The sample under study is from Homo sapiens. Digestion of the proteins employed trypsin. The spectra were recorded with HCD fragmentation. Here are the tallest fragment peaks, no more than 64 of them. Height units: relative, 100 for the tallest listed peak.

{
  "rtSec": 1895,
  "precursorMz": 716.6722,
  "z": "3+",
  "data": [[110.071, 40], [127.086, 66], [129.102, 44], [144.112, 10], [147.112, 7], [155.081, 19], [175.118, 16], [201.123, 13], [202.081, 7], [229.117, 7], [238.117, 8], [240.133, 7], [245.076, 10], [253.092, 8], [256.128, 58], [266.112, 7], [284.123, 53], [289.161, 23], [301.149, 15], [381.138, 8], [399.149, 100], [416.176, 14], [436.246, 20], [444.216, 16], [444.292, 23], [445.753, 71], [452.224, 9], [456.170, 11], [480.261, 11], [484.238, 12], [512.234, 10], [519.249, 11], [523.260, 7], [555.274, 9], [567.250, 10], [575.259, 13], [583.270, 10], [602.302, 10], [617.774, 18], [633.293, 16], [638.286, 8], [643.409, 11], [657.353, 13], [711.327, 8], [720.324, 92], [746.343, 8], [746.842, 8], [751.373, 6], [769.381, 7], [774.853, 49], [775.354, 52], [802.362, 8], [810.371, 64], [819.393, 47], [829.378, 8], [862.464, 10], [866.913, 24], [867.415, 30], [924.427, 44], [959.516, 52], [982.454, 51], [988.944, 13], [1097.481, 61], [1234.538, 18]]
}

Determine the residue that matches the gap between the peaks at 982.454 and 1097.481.
They sit 115.027 apart, and that matches aspartate (D) (residue mass 115.027).

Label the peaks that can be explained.
y1 +R (175.118); y2 +N (289.161); y4 +TE (519.249); y5 +N (633.293); y6 +S (720.324); y7 +V (819.393); y8 +Y (982.454); y9 +D (1097.481); y10 +H (1234.538); y10^2 (617.774); y13^2 +GSL (746.343); y14^2 +G (774.853); y15^2 +A (810.371); y16^2 +L (866.913); y17^2 +D (924.427); y18^2 +E (988.944); b2 +[Carbamyl]-KE (301.149); b3 +D (416.176); y7-17 (802.362); b2-17 (284.123); b3-17 (399.149); b4-17 (512.234); b4-18^2 (256.128); b5-17 (583.270); b11-17^2 (575.259); a1 (144.112); internal SL (201.123); internal SN (202.081); internal DL (229.117); internal ED (245.076); internal HD (253.092); H immonium (110.071); y13^2 M+1 (746.842); y14^2 M+1 (775.354); y16^2 M+1 (867.415)

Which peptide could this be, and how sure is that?
1) [Carbamyl]-KEDLAGGSLHDYVSNTENR (confidence 0.99)

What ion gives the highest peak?
The m/z 399.149 peak is b3-17, meaning the first 3 residues (KED), charge 1+ after loss of ammonia.

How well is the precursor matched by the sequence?
Since the calculated m/z is 716.6699, the error works out to +3.2 ppm.